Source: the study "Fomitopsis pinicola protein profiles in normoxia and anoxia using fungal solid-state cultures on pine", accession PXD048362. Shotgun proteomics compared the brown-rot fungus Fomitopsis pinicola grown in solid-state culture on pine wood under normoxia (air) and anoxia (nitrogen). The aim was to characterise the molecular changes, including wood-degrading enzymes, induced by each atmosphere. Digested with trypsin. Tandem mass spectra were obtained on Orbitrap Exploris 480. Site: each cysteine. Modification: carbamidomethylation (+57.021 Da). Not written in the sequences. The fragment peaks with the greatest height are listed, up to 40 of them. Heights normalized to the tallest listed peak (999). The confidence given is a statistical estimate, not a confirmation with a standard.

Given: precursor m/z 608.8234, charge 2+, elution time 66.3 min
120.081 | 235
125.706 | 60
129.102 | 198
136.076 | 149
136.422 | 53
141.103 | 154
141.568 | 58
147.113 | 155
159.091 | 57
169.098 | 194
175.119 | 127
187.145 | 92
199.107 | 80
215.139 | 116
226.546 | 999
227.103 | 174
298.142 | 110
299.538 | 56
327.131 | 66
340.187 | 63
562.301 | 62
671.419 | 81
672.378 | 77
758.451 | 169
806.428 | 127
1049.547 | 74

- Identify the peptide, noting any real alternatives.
  APEIMLTWQK
Probability correct: 0.99

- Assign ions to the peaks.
  - y1 +K, 147.113
- y4 +TWQ, 562.301
- y6 +ML, 806.428
- b2 +AP, 169.098
- b3 +E, 298.142
- y1-18, 129.102
- a2, 141.103
- internal PEI, 340.187
- imm. W, 159.091

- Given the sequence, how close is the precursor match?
  Error +0.1 ppm vs. calculated m/z 608.8234.